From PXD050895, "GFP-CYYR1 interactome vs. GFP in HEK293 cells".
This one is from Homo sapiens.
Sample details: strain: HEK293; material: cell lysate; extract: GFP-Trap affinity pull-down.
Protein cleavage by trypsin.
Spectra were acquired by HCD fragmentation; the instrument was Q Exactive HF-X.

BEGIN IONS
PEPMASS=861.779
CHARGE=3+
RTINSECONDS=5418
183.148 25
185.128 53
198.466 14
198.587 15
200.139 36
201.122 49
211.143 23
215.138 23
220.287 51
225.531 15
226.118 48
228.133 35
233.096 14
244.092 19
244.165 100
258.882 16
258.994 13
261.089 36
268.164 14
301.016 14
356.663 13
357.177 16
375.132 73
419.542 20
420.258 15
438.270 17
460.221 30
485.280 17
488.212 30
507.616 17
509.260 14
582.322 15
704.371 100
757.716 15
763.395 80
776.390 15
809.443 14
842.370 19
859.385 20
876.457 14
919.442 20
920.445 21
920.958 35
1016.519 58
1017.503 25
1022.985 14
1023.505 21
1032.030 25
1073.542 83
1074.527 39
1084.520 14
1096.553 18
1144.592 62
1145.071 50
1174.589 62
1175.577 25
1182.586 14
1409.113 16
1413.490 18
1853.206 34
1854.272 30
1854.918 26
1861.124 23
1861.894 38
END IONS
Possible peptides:
- MENILSGNPLLNLTGPSQPQANFK - 0.90
Mods: none
Monoisotopic mass: 2582.3163 Da
Bond coverage: 8 of 23
Protein match: Spliceosome-associated protein CWC15 homolog (CWC15, Q9P013)
Order not shown by the fragments: M1-E2, L5-N8, P9-L13, P16-Q18, P19-K24
Fragment annotation: 704.37 [y6] | 1073.54 [y10] | 375.13 [b3] | 1174.59 [y11] | 1016.52 [y9] | 261.09 [b2] | 460.22 [a4] | 488.21 [b4] | 859.39 [b8] | 842.37 [b8-NH3] | 438.27 [internal NPLL] | 357.18 [internal ENI] | 233.10 [a2]